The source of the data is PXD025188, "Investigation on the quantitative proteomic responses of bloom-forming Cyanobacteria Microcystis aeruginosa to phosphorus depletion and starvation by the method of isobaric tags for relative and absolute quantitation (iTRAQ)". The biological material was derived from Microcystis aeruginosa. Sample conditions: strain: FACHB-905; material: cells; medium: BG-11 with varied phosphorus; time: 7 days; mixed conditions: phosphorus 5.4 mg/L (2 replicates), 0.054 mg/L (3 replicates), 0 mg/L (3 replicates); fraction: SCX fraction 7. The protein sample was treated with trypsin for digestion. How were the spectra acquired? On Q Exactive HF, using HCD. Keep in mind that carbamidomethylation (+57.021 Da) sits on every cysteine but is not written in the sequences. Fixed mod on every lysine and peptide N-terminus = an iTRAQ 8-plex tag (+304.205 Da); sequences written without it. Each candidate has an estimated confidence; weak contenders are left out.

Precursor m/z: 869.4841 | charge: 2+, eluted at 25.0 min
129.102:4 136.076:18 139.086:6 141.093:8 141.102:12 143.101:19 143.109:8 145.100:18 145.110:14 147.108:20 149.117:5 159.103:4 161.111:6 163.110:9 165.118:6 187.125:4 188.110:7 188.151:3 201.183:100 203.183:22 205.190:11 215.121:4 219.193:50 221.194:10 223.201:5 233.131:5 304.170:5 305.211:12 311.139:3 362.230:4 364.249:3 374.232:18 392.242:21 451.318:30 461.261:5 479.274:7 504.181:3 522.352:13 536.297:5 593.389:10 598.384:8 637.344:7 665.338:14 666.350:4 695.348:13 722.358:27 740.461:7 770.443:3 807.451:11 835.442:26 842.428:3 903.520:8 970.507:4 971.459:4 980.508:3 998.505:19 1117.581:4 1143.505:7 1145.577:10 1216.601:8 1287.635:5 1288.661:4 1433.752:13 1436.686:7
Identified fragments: 451.318 y1, 522.352 y2, 593.389 y3, 740.461 y4, 903.520 y5, 392.242 b1, 479.274 b2, 536.297 b3, 665.338 b4, 722.358 b5, 835.442 b6, 998.505 b7, 1145.577 b8, 1216.601 b9, 1287.635 b10, 461.261 b2-H2O, 364.249 a1, 637.344 a4, 807.451 a6, 970.507 a7, 1117.581 a8, 136.076 immonium Y, 305.211 intact tag
Proposed sequence: SSGEGIYFAAK
Estimated confidence: confident
Not ruled out: none
Mods: only the fixed ones
Mass error: -1.3 ppm
Backbone bonds with an ion: 10 of 10
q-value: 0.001
Protein: Geranylgeranyl reductase (chlP, B0JWT7)
Residues: 286-296
Protein's organism: Microcystis aeruginosa
Residues the ladder does not order: none